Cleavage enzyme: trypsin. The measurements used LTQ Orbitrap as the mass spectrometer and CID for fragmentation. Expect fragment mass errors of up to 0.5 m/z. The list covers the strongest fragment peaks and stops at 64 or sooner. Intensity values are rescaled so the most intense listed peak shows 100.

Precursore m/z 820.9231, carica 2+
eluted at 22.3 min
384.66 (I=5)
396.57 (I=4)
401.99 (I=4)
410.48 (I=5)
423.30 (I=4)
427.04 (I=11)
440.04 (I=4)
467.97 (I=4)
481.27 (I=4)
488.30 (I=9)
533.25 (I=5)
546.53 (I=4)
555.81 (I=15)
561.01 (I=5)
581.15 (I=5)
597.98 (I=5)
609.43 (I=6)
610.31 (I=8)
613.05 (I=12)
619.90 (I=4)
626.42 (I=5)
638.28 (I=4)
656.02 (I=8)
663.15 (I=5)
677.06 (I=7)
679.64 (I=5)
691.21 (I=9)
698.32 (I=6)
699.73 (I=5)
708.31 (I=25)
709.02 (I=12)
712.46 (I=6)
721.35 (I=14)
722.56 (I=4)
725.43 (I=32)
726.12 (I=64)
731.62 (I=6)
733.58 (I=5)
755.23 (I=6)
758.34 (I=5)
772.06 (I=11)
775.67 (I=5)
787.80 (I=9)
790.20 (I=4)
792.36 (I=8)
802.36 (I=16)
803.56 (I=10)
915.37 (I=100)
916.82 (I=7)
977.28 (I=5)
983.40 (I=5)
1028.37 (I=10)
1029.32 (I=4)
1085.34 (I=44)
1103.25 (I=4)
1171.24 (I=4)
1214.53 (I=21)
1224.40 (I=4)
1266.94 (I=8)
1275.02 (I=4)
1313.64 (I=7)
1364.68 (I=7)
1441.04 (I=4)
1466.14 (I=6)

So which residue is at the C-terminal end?
Arginine, written R.

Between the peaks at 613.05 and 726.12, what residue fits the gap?
The separation is 113.07, consistent with leucine or isoleucine (L/I) at residue mass 113.08.

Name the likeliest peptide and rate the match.
AQQVEGLPSNEAIER
Confidence: 0.99

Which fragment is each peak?
427.04 = b4 | 488.30 = y4 | 613.05 = b6 | 698.32 = a7 | 708.31 = b7-H2O | 709.02 = b7-NH3 | 721.35 = y13++ | 726.12 = b7 | 915.37 = y8 | 1028.37 = y9 | 1029.32 = y9 iso1 | 1085.34 = y10 | 1214.53 = y11 | 1224.40 = b12 | 1313.64 = y12

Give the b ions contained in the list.
b4, b6, b7 and b12.

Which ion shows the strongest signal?
Assignment for m/z 915.37: y8, i.e. the last 8 residues (PSNEAIER), charge 1+.

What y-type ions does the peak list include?
y4, y8, y9, y10, y11, y12 and y13.

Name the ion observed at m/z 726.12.
The peak at m/z 726.12 is assigned to b7, which represents the first 7 residues (AQQVEGL), charge 1+.